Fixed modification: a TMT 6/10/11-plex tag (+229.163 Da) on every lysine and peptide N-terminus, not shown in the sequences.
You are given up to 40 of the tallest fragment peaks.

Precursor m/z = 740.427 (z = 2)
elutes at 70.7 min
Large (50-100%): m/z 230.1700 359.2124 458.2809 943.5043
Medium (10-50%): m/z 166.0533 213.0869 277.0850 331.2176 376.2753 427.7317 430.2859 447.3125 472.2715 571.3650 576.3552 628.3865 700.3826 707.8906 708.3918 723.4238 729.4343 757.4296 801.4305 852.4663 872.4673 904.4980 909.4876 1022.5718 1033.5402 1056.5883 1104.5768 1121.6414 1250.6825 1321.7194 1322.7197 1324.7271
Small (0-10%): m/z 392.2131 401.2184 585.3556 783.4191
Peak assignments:
intact tag: 230.1700
b1+: 359.2124
b2+: 458.2809
y1+: 376.2753
y6+: 909.4876
b5+: 757.4296
y2+: 447.3125
b3+: 571.3650
y7+: 1022.5718
y4+: 723.4238
b7+: 1033.5402
a1+: 331.2176
a2+: 430.2859
y8+: 1121.6414
y3+: 576.3552
b4+: 628.3865
b6+: 904.4980
b8+: 1104.5768
a5+: 729.4343
y5+: 852.4663
Leading candidate: EVLGEFEAK
Match confidence: 0.99
Formula: C62[13C]8H112N12[15N]2O20 | Theoretical neutral mass: 1478.8386 Da | Intensity explained: 61% | Backbone bonds with an ion: 8 of 8 | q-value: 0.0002 | Precursor neutral mass: 1478.839 Da | Residues the ladder does not order: none

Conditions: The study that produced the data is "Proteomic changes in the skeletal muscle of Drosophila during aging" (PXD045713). The sample analysed here came from Drosophila melanogaster. The sample: run type: fraction series; strain: w1118; material: thorax (skeletal muscle), male; mixed conditions: age 1 week and 8 weeks; fraction: 10. Peptides were generated by digestion with trypsin. The peptide ions were fragmented by HCD; the mass spectrometer was Orbitrap Fusion.